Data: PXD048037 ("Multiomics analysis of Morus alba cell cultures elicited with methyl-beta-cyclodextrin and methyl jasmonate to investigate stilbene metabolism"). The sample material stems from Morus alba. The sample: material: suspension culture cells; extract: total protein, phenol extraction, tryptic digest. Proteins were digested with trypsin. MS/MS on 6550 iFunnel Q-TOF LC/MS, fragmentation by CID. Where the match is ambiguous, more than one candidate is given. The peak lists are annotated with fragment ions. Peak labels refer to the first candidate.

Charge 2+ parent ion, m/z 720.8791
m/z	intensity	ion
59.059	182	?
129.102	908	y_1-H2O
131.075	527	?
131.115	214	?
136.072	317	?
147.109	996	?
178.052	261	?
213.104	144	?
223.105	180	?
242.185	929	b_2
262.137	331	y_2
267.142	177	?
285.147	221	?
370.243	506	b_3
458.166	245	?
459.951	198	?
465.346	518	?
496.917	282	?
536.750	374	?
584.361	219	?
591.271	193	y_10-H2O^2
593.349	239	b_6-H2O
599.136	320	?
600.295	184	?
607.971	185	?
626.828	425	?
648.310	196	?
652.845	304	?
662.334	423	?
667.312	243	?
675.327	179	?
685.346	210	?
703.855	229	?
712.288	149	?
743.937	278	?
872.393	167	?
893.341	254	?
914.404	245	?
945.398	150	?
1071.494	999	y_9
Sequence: LKQPGSYEYLDK (prob. 90%)
Precursor mass error: +9.7 ppm
Matched intensity: 31%
Backbone bonds with an ion: 3 of 11
Measured neutral mass: 1439.744 Da